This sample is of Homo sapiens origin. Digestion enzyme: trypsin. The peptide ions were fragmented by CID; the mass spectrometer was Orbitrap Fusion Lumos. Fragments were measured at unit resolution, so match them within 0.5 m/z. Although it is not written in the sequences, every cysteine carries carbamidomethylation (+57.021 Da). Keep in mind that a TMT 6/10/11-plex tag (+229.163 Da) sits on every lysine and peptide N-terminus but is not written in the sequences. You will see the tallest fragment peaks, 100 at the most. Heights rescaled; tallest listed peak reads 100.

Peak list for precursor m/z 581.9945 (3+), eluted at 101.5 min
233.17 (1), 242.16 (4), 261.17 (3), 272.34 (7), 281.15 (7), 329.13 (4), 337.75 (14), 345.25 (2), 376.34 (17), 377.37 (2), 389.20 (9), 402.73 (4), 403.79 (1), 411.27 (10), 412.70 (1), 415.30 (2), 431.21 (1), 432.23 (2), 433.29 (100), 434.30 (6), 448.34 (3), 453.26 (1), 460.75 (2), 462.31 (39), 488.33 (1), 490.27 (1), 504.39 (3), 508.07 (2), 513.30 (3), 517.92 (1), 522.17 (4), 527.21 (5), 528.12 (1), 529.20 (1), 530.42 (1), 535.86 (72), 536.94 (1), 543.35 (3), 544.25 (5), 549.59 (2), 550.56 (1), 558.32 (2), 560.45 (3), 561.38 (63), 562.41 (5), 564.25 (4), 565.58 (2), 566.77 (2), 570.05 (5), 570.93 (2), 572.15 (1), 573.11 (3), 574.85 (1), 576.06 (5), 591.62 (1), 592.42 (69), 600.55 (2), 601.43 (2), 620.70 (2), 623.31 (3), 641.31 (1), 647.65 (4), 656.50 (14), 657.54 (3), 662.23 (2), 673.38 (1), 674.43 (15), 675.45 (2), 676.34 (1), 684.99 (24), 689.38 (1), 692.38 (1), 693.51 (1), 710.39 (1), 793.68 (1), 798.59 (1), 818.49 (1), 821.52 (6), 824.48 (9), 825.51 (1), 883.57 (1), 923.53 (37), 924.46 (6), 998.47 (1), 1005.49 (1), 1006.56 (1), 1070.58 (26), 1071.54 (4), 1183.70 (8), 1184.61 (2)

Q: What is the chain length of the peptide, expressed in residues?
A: 11 residues.

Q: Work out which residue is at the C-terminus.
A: It is lysine (K).

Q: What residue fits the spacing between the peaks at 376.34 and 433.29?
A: A gap of 56.95 fits glycine (G), residue mass 57.02.

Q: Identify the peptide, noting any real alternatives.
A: EYTSNVFLQGK
Match probability: 99%

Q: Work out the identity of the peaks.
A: 376.34: y1; 433.29: y2; 561.38: y3; 674.43: y4; 337.75: y4++; 821.52: y5; 411.27: y5++; 460.75: y6++; 522.17: b2; 623.31: b3; 824.48: b5; 923.53: b6; 462.31: b6++; 1070.58: b7; 535.86: b7++; 1183.70: b8; 592.42: b8++; 684.99: b10++; 415.30: y2-H2O; 543.35: y3-H2O; 504.39: b2-H2O; 656.50: b9++ or y4-H2O; 377.37: y1 M+1; 434.30: y2 M+1; 562.41: y3 M+1; 675.45: y4 M+1; 825.51: b5 M+1; 924.46: b6 M+1; 1071.54: b7 M+1; 1184.61: b8 M+1

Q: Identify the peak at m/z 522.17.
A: The peak at m/z 522.17 comes from b2, that is, the first 2 residues (EY), charge 1+.